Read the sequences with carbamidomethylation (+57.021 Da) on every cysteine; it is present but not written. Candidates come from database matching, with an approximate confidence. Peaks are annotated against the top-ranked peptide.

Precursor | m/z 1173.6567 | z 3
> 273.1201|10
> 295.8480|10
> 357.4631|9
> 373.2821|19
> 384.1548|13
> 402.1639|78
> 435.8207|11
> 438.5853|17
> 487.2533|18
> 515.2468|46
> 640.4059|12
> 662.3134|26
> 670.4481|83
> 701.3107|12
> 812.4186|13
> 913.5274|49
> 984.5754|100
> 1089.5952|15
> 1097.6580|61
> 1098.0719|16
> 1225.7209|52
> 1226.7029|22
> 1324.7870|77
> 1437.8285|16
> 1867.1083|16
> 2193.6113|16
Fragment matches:
m/z 373.2821: y3
m/z 670.4481: y6
m/z 913.5274: y8
m/z 984.5754: y9
m/z 1097.6580: y10
m/z 1225.7209: y11
m/z 1324.7870: y12
m/z 273.1201: b3
m/z 402.1639: b4
m/z 515.2468: b5
m/z 662.3134: b6
m/z 384.1548: b4-H2O
m/z 1089.5952: b20-NH3 2+
m/z 487.2533: a5
Match: ASNEIFIGKKPLM[Oxidation]TYVTATLVQLANEPTVIIK
Probability: 90%
Modifications: oxidation on M13
Elemental formula: C161H268N38O47S
Monoisotopic mass: 3517.9470 Da
Precursor error: +0.4 ppm
Share of listed intensity explained: 79%
Bond coverage: 11 of 31
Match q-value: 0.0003
Measured neutral mass: 3517.948 Da
Residues the ladder does not order: A1-N3, I7-L20, N25-E26, P27-V29, I30-K32

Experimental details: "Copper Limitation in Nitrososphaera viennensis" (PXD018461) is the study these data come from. The sample comes from Nitrososphaera viennensis EN76. Conditions of this sample: strain: EN76; material: cells; treatment: copper limitation (TETA chelator); time: 13 days; extract: TRIzol protein extract. Enzymatic digestion was performed using trypsin. For these measurements the instrument was Q Exactive Plus. The peak lists were processed by MaxQuant, which moves fragments of known charge to their 1+ m/z.